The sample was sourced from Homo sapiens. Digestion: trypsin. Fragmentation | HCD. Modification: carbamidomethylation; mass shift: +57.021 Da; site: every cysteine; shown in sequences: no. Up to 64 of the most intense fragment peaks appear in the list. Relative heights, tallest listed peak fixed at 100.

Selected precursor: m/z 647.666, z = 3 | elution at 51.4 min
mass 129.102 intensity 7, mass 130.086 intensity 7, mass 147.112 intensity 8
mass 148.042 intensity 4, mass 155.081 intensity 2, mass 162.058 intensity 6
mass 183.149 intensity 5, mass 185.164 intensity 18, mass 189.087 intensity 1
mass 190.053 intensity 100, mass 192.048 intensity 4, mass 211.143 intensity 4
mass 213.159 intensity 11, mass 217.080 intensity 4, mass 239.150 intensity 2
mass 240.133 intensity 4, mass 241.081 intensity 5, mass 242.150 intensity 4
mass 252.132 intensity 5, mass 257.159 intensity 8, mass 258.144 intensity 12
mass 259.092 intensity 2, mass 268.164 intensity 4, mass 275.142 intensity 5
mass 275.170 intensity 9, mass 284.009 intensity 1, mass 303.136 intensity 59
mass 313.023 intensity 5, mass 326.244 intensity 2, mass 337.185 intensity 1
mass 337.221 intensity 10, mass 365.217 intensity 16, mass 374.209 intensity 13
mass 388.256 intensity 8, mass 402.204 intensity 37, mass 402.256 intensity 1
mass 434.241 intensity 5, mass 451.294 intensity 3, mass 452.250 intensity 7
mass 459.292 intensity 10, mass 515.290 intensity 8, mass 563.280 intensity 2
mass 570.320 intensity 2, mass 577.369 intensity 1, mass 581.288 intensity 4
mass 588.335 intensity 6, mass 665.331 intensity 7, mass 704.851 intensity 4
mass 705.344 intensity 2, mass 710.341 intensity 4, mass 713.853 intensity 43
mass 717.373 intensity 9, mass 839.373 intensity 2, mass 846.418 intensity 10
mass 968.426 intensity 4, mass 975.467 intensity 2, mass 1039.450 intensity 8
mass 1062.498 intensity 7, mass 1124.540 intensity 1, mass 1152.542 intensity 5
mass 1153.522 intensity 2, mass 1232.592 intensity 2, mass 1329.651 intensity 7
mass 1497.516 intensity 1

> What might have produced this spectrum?
(ac)-M(ox)LVIPPGLSEEEEALQK
Posterior probability: 99%

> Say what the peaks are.
b1 = 190.053; b2 = 303.136; y13++ = 713.853; b3 = 402.204; int LV-CO = 185.164; int IPPG = 365.217; a3 = 374.209; y2-NH3 = 258.144; int LV = 213.159; y4 = 459.292; y7 = 846.418; y6 = 717.373; y2 = 275.170; y1 = 147.112; y3 = 388.256; y2-H2O = 257.159; b4 = 515.290; y12 = 1329.651; y1-NH3 = 130.086; y9 = 1062.498; y12++ = 665.331; y1-H2O = 129.102; int PPGLS = 452.250; y5 = 588.335; a1 = 162.058; a2 = 275.142; int EE-H2O = 241.081; int PPG = 252.132; int IP-CO = 183.149; y13-H2O++ = 704.851; int SE = 217.080; int LQ = 242.150; int PGL = 268.164; int PPGLSE = 581.288; int IP = 211.143; int PG = 155.081; y8 = 975.467; y13-NH3++ = 705.344; y11 = 1232.592; int EE = 259.092; int LVI = 326.244; y5-H2O = 570.320; int SE-CO = 189.087

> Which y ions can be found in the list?
y1, y2, y3, y4, y5, y6, y7, y8, y9, y11, y12 and y13.

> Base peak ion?
The signal at m/z 190.053 is annotated b1: the first residue (M), charge 1+.

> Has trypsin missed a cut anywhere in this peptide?
No missed sites.